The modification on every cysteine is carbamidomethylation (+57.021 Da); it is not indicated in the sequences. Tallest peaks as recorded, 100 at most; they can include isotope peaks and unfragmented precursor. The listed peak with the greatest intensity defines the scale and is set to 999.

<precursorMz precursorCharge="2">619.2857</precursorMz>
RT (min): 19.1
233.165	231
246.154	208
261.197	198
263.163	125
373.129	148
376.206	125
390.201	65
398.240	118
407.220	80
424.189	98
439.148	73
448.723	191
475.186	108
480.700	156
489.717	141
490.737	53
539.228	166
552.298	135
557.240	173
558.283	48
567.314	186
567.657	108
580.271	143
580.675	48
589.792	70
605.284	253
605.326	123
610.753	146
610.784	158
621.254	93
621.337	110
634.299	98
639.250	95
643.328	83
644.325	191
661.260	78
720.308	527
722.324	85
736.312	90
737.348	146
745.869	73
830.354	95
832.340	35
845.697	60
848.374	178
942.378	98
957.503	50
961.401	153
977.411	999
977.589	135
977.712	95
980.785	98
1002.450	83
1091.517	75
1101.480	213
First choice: FIEQDTEEAR
ID confidence: 0.99
Mods: none
Formula: C52H80N14O21
Theoretical neutral mass: 1236.5622 Da
Error: -4.4 ppm
Share of listed intensity explained: 34%
Bonds covered: 5 of 9
From protein: Methionine synthase (CCNA_02221, A0A0H3CA50)
Residues: 330-339
Protein's organism: Caulobacter vibrioides
Measured neutral mass: 1236.557 Da
Specificity: one end was not made by the enzyme
Order taken from the database: F1-I2, T6-E8, A9-R10
Ion assignments:
977.411  y8+
720.308  y6+
605.284  y5+
233.165  a2+
246.154  y2+
848.374  y7+
480.700  y8-NH3++
830.354  y7-H2O+
390.201  b3+

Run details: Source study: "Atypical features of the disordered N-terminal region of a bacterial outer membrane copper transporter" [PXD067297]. In terms of species, the sample is from Caulobacter vibrioides NA1000. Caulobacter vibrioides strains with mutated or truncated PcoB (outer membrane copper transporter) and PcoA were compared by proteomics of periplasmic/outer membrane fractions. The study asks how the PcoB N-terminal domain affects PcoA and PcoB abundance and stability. The sample: strain: NA1000; medium: PYE. Proteins were proteolysed with trypsin. The instrument in this experiment was timsTOF Pro.